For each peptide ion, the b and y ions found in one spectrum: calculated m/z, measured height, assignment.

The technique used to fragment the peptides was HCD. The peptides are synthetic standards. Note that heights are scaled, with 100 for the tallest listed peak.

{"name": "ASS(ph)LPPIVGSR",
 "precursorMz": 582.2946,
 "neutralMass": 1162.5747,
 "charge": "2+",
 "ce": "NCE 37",
 "mass": [725.43,363.22,628.38,314.69,418.24,175.12,531.32,159.08,319.17,326.07,902.44,838.51],
 "RelativeIntensity": [100,68,57,17,11,8,8,6,6,4,4,3],
 "label": ["y7","y7²⁺","y6","y6²⁺","y4","y1","y5","b2","y3","b3","b9","y8"]}

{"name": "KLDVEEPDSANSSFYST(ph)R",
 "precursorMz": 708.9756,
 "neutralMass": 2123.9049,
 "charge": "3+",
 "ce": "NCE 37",
 "mass": [714.37,926.45,606.23,175.12,1084.52,753.30,840.33,927.36,585.32,1013.48,456.28,357.21,1041.40,1198.56,443.16],
 "RelativeIntensity": [100,42,40,38,37,34,28,23,21,20,19,13,12,8,7],
 "label": ["b6","b8","y4","y1","b10","y5","y6","y7","b5","b9","b4","b3","y8","b11","y3"]}

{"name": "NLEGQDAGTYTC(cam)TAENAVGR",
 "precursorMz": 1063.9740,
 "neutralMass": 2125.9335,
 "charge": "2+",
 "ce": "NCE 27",
 "mass": [1399.63,1078.49,1241.56,1585.69,232.14,1470.66,228.13,977.45,1770.77,357.18,1342.61,817.42,516.29,886.39,950.41,645.33,402.25,716.37,331.21,885.89,728.32,414.20,657.28,1049.45,175.12,542.26],
 "RelativeIntensity": [100,65,62,49,48,41,39,39,33,31,30,23,21,21,20,19,17,17,16,16,13,11,11,9,8,7],
 "label": ["y13","y10","y11","y15","y2","y14","b2","y9","y17","b3","y12","y8","y5","b9","y18²⁺","y6","y4","y7","y3","y17²⁺","b7","b4","b6","b10","y1","b5"]}

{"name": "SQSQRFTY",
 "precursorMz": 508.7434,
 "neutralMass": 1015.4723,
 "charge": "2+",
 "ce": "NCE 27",
 "mass": [801.39,216.10,182.08,835.41,714.36,283.13,734.36,586.30,587.29,418.21,303.13,401.20],
 "RelativeIntensity": [100,34,30,15,12,11,10,7,7,4,3,1],
 "label": ["y6","b2","y1","b7","y5","y2","b6","y4","b5","b7²⁺","b3","y6²⁺"]}

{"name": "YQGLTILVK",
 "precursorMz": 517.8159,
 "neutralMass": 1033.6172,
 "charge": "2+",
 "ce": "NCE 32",
 "mass": [743.50,292.13,359.27,147.11,573.40,246.18,871.56,349.15,472.35,686.48,436.28,676.37],
 "RelativeIntensity": [100,33,18,17,13,12,10,8,7,5,2,1],
 "label": ["y7","b2","y3","y1","y5","y2","y8","b3","y4","y6","y8²⁺","b6"]}

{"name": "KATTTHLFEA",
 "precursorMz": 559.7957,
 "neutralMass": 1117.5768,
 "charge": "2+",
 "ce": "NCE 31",
 "mass": [515.27,377.22,753.43,450.75,640.34,320.67,919.45,990.49,900.49,366.17,219.10,200.14,616.31,503.28,818.40,301.19,479.25],
 "RelativeIntensity": [100,73,53,52,52,48,28,23,22,18,17,14,11,10,8,4,4],
 "label": ["b9²⁺","b7²⁺","b7","b8²⁺","b6","b6²⁺","y8","y9","b8","y3","y2","b2","y5","b5","y7","b3","y4"]}

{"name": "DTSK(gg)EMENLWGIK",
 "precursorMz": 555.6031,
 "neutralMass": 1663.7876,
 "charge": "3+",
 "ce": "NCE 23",
 "mass": [724.86,217.08,503.30,730.42,681.35,859.47,317.22,147.11,616.38,159.11,675.29,468.19,990.51,430.24,495.76,775.39,1119.55,806.33,365.72,403.67,560.28,1049.42,1162.50],
 "RelativeIntensity": [100,27,27,24,15,14,12,11,11,7,7,6,6,5,5,5,5,4,3,3,3,3,2],
 "label": ["y11²⁺","b2","y4","y6","y10²⁺","y7","y3","y1","y5","y3²⁺","b5","b7²⁺","y8","y7²⁺","y8²⁺","y12²⁺","y9","b6","y6²⁺","b6²⁺","y9²⁺","b8","b9"]}

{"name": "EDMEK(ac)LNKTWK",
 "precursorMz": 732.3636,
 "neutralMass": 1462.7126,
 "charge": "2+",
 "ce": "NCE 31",
 "mass": [789.46,959.57,610.33,333.19,245.08,676.38,147.11,1088.61,434.24,1131.54,544.81,480.29,562.33,667.84,376.12,675.27,1219.65,788.35,505.16],
 "RelativeIntensity": [100,87,85,79,73,71,61,53,38,33,30,29,28,26,23,14,14,9,7],
 "label": ["y6","y7","y9²⁺","y2","b2","y5","y1","y8","y3","b9","y8²⁺","y7²⁺","y4","y10²⁺","b3","b5","y9","b6","b4"]}

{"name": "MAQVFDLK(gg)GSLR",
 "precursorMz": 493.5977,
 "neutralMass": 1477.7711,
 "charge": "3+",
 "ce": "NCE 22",
 "mass": [674.37,432.26,638.85,574.82,525.29,394.24,203.08,337.70,331.14,175.12,692.31,430.21,1049.57,451.76,577.28,902.51,524.27,805.39,375.24],
 "RelativeIntensity": [100,89,71,48,47,36,35,29,24,17,17,16,15,14,10,9,8,5,4],
 "label": ["y11²⁺","y4","y10²⁺","y9²⁺","y8²⁺","y6²⁺","b2","y5²⁺","b3","y1","b6","b4","y8","y7²⁺","b5","y7","b8²⁺","b7","y3"]}

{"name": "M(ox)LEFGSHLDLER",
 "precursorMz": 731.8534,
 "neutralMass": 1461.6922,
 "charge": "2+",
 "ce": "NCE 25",
 "mass": [390.17,261.13,1073.54,926.47,601.79,1202.58,417.25,532.27,537.27,782.42,175.12,645.36,869.45,1046.46,658.34,537.24,818.35,931.43,304.16,1288.59,681.29,463.74,594.26,1159.55,1315.66,391.71,435.23,644.80],
 "RelativeIntensity": [100,88,88,79,56,53,44,34,34,34,28,27,24,16,13,12,12,11,10,10,6,5,5,5,5,2,2,1],
 "label": ["b3","b2","y9","y8","y10²⁺","y10","y3","y4","y9²⁺","y6","y1","y5","y7","b9","y11²⁺","b4","b7","b8","y2","b11","b6","y8²⁺","b5","b10","y11","y6²⁺","y7²⁺","b11²⁺"]}